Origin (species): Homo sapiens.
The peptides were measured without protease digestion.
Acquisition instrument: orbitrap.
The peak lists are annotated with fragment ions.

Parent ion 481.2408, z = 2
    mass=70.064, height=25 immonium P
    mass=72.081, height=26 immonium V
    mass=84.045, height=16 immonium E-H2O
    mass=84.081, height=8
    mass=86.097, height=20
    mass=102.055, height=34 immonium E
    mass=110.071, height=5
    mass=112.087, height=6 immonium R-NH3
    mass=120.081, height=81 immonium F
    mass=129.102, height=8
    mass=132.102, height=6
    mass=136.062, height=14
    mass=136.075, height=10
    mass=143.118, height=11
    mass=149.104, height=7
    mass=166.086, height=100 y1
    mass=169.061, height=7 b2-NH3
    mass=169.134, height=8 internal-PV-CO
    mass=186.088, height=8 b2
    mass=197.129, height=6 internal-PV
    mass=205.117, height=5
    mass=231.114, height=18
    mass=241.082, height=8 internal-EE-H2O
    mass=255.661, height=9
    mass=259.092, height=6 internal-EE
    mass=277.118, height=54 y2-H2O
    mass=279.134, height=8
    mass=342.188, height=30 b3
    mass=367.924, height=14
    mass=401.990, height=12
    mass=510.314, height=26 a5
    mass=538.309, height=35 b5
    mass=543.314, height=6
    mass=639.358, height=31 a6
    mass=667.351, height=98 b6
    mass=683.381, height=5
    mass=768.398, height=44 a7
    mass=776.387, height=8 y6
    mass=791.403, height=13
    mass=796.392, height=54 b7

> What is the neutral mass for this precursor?
Mass (neutral) 960.467 Da, computed as (m/z − 1.00728) × 2.

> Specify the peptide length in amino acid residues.
8 amino acid residues.

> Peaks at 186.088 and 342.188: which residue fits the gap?
Subtraction gives 156.100, which matches the residue mass of arginine (R) (156.101).

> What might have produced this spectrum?
- GQRPVEEF	near certain, 98%

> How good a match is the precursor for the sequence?
The error is +0.6 ppm, given a calculated m/z of 481.2405.

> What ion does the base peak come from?
m/z: 166.086 | Ion: y1 | Description: the last residue (F), charge 1+

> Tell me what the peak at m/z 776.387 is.
You are looking at y6 at m/z 776.387, which corresponds to the last 6 residues (RPVEEF), charge 1+.

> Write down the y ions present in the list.
y1 and y6.